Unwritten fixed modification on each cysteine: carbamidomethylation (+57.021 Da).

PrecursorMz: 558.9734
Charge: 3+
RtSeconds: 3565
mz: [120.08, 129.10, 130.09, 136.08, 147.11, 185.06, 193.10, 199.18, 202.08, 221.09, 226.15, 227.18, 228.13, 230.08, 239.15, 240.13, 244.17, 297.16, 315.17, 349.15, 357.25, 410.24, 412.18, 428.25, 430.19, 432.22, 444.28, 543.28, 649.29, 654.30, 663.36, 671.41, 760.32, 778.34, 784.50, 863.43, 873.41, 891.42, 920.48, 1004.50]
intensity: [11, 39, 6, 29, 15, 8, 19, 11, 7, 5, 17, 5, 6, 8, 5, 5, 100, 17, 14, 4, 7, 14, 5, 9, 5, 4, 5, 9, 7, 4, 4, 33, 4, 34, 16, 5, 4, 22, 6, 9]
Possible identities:
1. GYQKGDEILINSIPK (confidence 0.99)
Calculated mass: 1673.8988 Da
Matched intensity: 85%
Backbone bonds with an ion: 10 of 14
Protein match: UPF0210 protein SMU_73 (SMU_73, Q8DWH7)
Observed mass: 1673.898 Da
Peak assignments:
244.17: y2
129.10: y1-H2O
778.34: b7
671.41: y6
136.08: Imm-Y
891.42: b8
193.10: a2
297.16: int INS-H2O
226.15: y2-H2O
784.50: y7
147.11: y1
315.17: int INS
199.18: int IL-CO
1004.50: b9
428.25: int LINS
202.08: int NS
649.29: b6
357.25: y3
130.09: y1-NH3
228.13: int IN
863.43: a8
227.18: int IL
444.28: y4
221.09: b2
430.19: int KGDE
760.32: b7-H2O
349.15: b3
873.41: b8-H2O

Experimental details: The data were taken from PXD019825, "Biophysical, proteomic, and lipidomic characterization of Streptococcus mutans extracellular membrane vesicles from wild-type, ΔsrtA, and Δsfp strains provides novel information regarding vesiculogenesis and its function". The sample derives from Streptococcus mutans serotype C. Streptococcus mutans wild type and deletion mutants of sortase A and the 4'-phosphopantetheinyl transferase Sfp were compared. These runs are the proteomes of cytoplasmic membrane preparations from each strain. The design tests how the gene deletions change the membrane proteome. The sample: material: cytoplasmic membrane; medium: Terleckyj defined medium; genotype: sfp deletion. Protein cleavage by trypsin. Measurements were performed with Q Exactive HF as the instrument.